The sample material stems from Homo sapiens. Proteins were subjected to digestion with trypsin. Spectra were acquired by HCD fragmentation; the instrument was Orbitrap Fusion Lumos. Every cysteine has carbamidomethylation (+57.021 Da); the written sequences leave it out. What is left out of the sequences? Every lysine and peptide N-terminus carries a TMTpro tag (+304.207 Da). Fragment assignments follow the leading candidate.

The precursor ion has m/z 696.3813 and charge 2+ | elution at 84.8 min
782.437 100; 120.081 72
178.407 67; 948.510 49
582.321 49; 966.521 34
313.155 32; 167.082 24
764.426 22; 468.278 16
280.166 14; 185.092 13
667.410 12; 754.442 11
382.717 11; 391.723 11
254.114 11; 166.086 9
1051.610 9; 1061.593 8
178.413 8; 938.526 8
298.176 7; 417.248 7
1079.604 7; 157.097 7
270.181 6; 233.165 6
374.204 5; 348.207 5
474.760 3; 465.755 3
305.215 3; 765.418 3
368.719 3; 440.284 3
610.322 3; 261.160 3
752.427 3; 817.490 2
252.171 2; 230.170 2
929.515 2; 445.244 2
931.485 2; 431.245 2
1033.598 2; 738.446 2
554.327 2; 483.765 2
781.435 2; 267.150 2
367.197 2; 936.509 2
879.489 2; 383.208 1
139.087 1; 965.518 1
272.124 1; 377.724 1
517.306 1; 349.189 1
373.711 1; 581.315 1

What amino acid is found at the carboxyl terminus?
Phenylalanine, i.e. F.

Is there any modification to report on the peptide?
None.

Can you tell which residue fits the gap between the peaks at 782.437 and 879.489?
For a gap of 97.052, the match is proline (P), with residue mass 97.053.

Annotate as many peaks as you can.
166.086 y1 +F, 313.155 y2 +F, 610.322 y5 +PSI, 468.278 b1 +Y, 582.321 b2 +N, 782.437 b4 +LS, 879.489 b5 +P, 966.521 b6 +S, 1079.604 b7 +I, 764.426 b4-H2O, 948.510 b6-H2O, 1061.593 b7-H2O, 440.284 a1, 554.327 a2, 667.410 a3, 754.442 a4, 938.526 a6, 1051.610 a7, 157.097 int. SP-CO, 167.082 int. SP-H2O, 185.092 int. SP, 233.165 int. IF-CO, 254.114 int. SPS-H2O, 261.160 int. IF, 272.124 int. SPS, 280.166 int. LSP-H2O, 298.176 int. LSP, 445.244 int. PSIF, 120.081 imm(F), 305.215 intact tag

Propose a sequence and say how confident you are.
* YNLSPSIFF 99%

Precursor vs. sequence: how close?
The mass error is +1.7 ppm, as the calculated m/z is 696.3801.

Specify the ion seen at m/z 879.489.
The peak at m/z 879.489 comes from b5, that is, the first 5 residues (YNLSP), charge 1+.

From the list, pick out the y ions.
y1, y2 and y5.

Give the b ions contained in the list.
b1, b2, b4, b5, b6 and b7.